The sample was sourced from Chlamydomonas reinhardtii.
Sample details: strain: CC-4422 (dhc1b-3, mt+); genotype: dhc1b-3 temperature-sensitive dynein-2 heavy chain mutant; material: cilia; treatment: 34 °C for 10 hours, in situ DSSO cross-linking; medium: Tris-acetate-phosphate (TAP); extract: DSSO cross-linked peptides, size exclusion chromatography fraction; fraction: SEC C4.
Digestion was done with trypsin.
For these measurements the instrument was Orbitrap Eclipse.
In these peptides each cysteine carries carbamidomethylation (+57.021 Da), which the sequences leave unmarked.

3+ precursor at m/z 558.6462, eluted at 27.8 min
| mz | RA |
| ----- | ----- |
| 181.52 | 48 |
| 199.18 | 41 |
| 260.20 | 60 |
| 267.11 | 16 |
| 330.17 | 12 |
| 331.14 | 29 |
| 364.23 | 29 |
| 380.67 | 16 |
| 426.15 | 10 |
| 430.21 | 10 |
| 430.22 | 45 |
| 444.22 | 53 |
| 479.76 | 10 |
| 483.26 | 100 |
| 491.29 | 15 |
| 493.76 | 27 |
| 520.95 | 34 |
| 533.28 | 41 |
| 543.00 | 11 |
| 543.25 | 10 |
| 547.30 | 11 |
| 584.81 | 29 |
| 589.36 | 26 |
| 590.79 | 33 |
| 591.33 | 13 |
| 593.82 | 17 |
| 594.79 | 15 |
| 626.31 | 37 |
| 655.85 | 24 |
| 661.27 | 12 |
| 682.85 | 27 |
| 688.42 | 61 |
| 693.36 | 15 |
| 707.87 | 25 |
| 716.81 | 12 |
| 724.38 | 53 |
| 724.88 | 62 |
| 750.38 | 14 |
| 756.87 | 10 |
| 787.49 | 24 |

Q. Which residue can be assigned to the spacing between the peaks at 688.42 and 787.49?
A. Here the gap is 99.07, a match for valine (V) with its residue mass of 99.07.

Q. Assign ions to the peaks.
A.
| m/z | ion |
|---|---|
| 260.20 | y2 +LK |
| 589.36 | y5 +TVE |
| 688.42 | y6 +V |
| 787.49 | y7 +V |
| 491.29 | y9++ +GH |
| 591.33 | y11++ +AE |
| 655.85 | y12++ +E |
| 724.38 | y13++ +H |
| 483.26 | y13+++ |
| 520.95 | y14+++ +L |
| 364.23 | b3 +LLH |
| 693.36 | b6 +EAE |
| 750.38 | b7 +G |
| 444.22 | b8++ +H |
| 493.76 | b9++ +V |
| 593.82 | b11++ +VT |
| 707.87 | b13++ +VE |
| 547.30 | y10-NH3++ |
| 584.81 | b11-H2O++ |
| 199.18 | a2 |
| 267.11 | int. HE |
| 330.17 | int. TVE |
| 724.88 | y13++ isotope |

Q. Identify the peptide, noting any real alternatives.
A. LLHEAEGHVVTVELK
Estimated confidence: 99%